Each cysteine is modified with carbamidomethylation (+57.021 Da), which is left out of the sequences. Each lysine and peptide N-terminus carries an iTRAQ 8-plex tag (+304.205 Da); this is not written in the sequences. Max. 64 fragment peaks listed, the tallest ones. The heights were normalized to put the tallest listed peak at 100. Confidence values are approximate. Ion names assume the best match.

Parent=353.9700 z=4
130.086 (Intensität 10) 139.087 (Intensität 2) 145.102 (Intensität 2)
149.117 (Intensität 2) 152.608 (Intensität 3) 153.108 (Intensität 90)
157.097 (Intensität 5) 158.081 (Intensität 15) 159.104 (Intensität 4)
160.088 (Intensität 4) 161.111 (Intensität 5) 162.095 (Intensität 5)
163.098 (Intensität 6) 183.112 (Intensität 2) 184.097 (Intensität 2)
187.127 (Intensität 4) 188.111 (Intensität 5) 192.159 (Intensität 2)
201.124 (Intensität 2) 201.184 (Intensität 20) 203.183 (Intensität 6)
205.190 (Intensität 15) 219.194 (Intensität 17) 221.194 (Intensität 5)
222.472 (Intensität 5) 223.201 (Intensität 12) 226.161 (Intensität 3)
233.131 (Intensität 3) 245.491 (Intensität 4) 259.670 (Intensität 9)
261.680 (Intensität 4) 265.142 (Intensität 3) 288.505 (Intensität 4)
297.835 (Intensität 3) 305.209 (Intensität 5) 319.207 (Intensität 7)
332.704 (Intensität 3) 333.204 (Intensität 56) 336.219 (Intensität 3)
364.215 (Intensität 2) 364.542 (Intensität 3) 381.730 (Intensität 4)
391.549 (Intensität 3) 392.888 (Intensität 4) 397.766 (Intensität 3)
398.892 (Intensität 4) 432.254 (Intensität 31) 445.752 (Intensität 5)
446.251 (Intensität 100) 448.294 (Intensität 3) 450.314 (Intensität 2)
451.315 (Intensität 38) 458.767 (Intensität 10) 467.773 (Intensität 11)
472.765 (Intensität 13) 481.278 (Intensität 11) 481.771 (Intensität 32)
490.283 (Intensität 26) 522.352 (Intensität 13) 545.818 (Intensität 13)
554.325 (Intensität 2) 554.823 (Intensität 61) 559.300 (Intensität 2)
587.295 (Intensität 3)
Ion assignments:
226.161: y1(2+)
259.670: b2(2+)
261.680: y2(2+)
305.209: intact tag
333.204: b3(2+)
381.730: b4(2+)
446.251: b5(2+)
451.315: y1
472.765: b6-H2O(2+)
481.771: b6(2+)
522.352: y2
Best match: GRFPEAK (high, 85%)
PTMs: only the fixed ones; Precursor mass error: +7.9 ppm; Explained intensity: 36%; Bond coverage: 5 of 6; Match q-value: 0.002; Taxon: Phaeodactylum tricornutum

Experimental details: Origin (species): Phaeodactylum tricornutum. Recorded for this sample: material: cells. The digesting enzyme was trypsin. Instrument used: LTQ Orbitrap Velos.